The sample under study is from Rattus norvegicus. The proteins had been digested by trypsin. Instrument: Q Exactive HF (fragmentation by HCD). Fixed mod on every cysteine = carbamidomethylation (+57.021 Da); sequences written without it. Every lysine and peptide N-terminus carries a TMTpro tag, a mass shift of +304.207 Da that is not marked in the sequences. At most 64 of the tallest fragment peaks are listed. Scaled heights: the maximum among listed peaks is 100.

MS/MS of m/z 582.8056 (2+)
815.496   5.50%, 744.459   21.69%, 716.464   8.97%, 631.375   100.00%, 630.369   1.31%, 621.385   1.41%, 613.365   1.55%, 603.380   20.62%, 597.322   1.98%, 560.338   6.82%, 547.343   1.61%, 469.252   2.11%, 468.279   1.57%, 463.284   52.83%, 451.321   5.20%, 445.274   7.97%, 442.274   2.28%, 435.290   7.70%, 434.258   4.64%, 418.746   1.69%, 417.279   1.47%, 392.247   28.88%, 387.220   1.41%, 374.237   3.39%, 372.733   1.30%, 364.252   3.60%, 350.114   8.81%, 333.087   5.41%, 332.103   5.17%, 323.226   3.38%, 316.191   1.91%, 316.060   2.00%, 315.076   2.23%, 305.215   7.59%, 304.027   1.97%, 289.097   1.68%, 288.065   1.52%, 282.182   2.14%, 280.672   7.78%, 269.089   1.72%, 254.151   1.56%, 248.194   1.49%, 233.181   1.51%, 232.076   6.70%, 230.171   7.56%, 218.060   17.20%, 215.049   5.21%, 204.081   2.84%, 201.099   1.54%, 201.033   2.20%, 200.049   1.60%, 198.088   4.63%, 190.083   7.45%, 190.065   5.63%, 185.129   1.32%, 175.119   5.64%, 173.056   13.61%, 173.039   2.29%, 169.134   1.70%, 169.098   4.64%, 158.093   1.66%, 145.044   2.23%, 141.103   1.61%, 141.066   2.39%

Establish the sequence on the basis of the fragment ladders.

The precursor is at m/z 582.8056, its charge is 2+, and its neutral mass is 1163.597 Da.

b ions read from the N-terminal end; the starting point is a proton (1.007):
b1 392.247: +391.240 = S with the terminal +304.21
b2 463.284: +71.037 = A
b3 560.338: +97.054 = P
b4 631.375: +71.037 = A
b5 744.459: +113.084 = L/I
b6 815.496: +71.037 = A
From the last b ion to the whole peptide (MH+ - H2O): 331.10 = a gap, not read here

Together the steps give SAPALA<331.10>, with each open stretch written as its mass. L = Leu or Ile.

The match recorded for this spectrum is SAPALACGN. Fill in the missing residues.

331.10 Da is C[+57.0215]GN, whose residues add up to 331.095.
Whole peptide: calculated 1163.593 Da, measured 1163.597.

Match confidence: 0.99
Assignments: 141.103 is internal AP-CO; 169.098 is internal AP; 173.056 is y(2)-NH3; 185.129 is internal AL; 190.065 is internal CG-CO; 190.083 is y(2); 204.081 is internal AC-CO; 218.060 is internal CG; 232.076 is internal AC; 282.182 is internal PAL; 289.097 is internal ACG; 305.215 is cleaved tag; 332.103 is y(3)-H2O; 333.087 is y(3)-NH3; 350.114 is y(3); 364.252 is a(1); 392.247 is b(1); 435.290 is a(2); 445.274 is b(2)-H2O; 463.284 is b(2); 560.338 is b(3); 603.380 is a(4); 613.365 is b(4)-H2O; 631.375 is b(4); 716.464 is a(5); 744.459 is b(5); 815.496 is b(6)